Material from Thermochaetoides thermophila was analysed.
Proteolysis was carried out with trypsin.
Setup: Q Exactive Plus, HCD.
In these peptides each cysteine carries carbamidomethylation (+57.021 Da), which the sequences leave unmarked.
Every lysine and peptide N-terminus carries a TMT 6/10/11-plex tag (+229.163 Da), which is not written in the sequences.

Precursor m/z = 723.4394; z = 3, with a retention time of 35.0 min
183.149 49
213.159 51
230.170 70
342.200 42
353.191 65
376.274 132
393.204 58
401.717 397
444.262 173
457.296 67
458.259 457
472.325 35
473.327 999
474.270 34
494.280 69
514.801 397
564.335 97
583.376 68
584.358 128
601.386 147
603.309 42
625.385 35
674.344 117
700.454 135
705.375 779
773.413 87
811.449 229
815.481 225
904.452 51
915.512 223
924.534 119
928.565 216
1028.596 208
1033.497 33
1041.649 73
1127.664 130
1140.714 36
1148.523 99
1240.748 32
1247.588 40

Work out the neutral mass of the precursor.
Result 2167.296 Da; calc: (m/z − 1.00728) × 3.

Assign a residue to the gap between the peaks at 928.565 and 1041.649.
Measured gap 113.084 versus residue mass 113.084: a match to leucine or isoleucine (L/I).

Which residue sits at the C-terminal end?
Lysine, i.e. K.

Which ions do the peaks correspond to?
376.274: y1 +K | 473.327: y2 +P | 601.386: y3 +Q | 700.454: y4 +V | 815.481: y5 +D | 928.565: y6 +I | 1041.649: y7 +I | 1140.714: y8 +V | 494.280: b2 +YT | 705.375: b4 +PN | 915.512: b6 +PL | 1028.596: b7 +L | 1127.664: b8 +V | 1240.748: b9 +I | 583.376: y3-H2O | 584.358: y3-NH3 | 213.159: LV internal | 342.200: IID internal | 230.170: cleaved tag

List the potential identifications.
1) YTPNPLLVIIDVQPK [99%]
Likely interfering peptide: VQPAGEIVDEMVAEAVER, 3+, precursor 724.38. Ions: 457.296: b2 | 603.309: y5 | 625.385: b4 | 674.344: y6 | 773.413: y7 | 811.449: b6 | 904.452: y8 | 924.534: b7 | 1033.497: y9 | 1148.523: y10 | 1247.588: y11